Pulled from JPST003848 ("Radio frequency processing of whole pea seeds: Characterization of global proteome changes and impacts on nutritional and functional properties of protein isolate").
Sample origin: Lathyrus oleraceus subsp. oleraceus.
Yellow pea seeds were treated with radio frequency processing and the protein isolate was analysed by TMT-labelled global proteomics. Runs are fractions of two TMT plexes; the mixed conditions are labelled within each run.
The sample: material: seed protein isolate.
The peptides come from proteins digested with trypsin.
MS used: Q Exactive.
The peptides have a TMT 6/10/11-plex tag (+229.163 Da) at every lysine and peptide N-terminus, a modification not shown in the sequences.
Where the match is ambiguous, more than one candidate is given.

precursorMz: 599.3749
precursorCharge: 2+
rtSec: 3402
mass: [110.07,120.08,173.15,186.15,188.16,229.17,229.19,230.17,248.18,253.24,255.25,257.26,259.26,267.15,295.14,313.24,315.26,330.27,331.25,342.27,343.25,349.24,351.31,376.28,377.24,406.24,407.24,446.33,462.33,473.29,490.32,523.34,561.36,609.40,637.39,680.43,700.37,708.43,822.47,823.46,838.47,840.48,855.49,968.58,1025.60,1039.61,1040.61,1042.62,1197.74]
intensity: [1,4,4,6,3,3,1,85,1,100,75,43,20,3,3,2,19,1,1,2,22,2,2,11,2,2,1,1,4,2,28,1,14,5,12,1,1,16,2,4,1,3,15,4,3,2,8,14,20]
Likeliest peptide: FALFGGK
How sure: leaning
Competing matches: none close
Measured neutral mass: 1196.735 Da
Ion assignments: 376.28 y1+, 490.32 y3+, 637.39 y4+, 377.24 b1+, 561.36 b3+, 708.43 b4+, 822.47 b6+, 473.29 y3-NH3+, 349.24 a1+, 680.43 a4+, 1197.74 prec+, 120.08 imm(F), 230.17 tag ion